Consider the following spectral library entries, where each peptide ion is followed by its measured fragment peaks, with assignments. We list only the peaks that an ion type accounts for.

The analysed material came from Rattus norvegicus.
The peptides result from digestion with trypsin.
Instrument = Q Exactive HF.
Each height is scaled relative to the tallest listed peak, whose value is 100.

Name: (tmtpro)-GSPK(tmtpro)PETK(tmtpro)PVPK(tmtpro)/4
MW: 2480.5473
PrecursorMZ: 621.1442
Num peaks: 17
305.214 13 tag ion
362.236 5 b(1)
449.268 12 b(2)
451.320 11 y(1)
548.373 100 y(2)
744.495 43 y(4)
950.628 7 a(4)
956.574 9 PETK(tmtpro)PV internal
978.622 33 b(4)
1204.718 11 b(6)
1277.845 9 y(6)
1305.767 9 b(7)
1503.940 35 y(8)
1738.066 40 b(8)
1906.195 21 a(10)
1934.190 51 b(10)
2033.294 9 y(10)
How sure: 0.99

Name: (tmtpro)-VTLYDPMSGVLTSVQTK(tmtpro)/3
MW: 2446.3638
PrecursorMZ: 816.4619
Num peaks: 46
136.076 3 imm(Y)
201.106 3 PM-CO internal
215.139 2 TL internal
229.100 2 PM internal
244.129 1 SGV internal
279.098 4 YD internal
298.122 8 PMS-H2O internal
305.214 2 tag ion
316.133 3 PMS internal
373.154 2 PMSG internal
376.288 1 a(1)
404.283 8 b(1)
451.320 18 y(1)
472.222 2 PMSGV internal
505.330 5 b(2)
534.357 1 y(2)-H2O
552.368 23 y(2)
585.306 1 PMSGVL internal
600.404 1 b(3)-H2O
618.414 16 b(3)
662.416 6 y(3)-H2O
663.399 8 y(3)-NH3
680.426 24 y(3)
753.484 1 a(4)
779.495 10 y(4)
781.477 21 b(4)
848.508 3 y(5)-H2O
866.526 13 y(5)
878.494 2 b(5)-H2O
896.504 100 b(5)
949.564 1 y(6)-H2O
950.554 1 y(6)-NH3
967.574 12 y(6)
993.557 35 b(6)
1062.644 2 y(7)-H2O
1080.658 5 y(7)
1096.604 1 a(7)
1106.587 1 b(7)-H2O
1124.598 13 b(7)
1193.620 6 b(8)-H2O
1211.629 6 b(8)
1250.640 18 b(9)-H2O
1268.652 16 b(9)
1339.727 2 a(10)
1349.709 1 b(10)-H2O
1367.720 9 b(10)
How sure: 0.99

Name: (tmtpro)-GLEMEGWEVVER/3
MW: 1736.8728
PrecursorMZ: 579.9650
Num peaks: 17
159.092 61 imm(W)
175.119 79 y(1)
305.214 37 tag ion
362.236 15 b(1)
403.230 20 y(3)
475.320 29 b(2)
502.298 37 y(4)
576.368 11 a(3)
604.363 100 b(3)
631.341 57 y(5)
707.408 9 a(4)
735.403 34 b(4)
817.419 21 y(6)
864.446 19 b(5)
874.442 58 y(7)
921.467 34 b(6)
1003.485 17 y(8)
How sure: 0.99

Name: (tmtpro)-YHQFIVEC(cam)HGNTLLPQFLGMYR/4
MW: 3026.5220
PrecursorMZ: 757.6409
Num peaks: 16
110.071 78 imm(H)
120.081 33 imm(F)
136.076 30 imm(Y)
175.119 25 y(1)
526.243 15 y(4)
605.337 21 b(2)
639.328 14 y(5)
733.395 32 b(3)
786.398 28 y(6)
880.463 20 b(4)
914.452 21 y(7)
1011.507 100 y(8)
1689.812 28 b(11)
1772.848 49 b(12)-H2O
1790.859 23 b(12)
1885.930 13 b(13)-H2O
How sure: 0.99